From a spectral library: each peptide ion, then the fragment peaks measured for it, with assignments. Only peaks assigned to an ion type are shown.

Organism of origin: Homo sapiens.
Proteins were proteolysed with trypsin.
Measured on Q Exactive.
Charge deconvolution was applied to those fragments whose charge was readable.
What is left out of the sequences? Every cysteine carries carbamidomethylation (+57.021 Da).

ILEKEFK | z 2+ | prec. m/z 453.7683
(120.0809 999) (immonium F); (129.1024 162) (y1-H2O); (147.1128 157) (y1); (199.1802 205) (a2); (423.2209 489) (y3);
(663.3421 48) (y5-NH3); (680.3600 141) (y5)
Assignment confidence: fairly confident

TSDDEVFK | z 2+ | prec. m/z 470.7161
(102.0552 147) (immonium E); (120.0808 712) (immonium F); (129.1021 999) (y1-H2O); (130.0866 177) (y1-NH3); (147.1131 317) (y1);
(161.0923 886) (a2); (171.0763 250) (b2-H2O); (189.0872 341) (b2); (294.1817 417) (y2); (752.3463 918) (y6);
(839.3785 843) (y7)
Assignment confidence: confident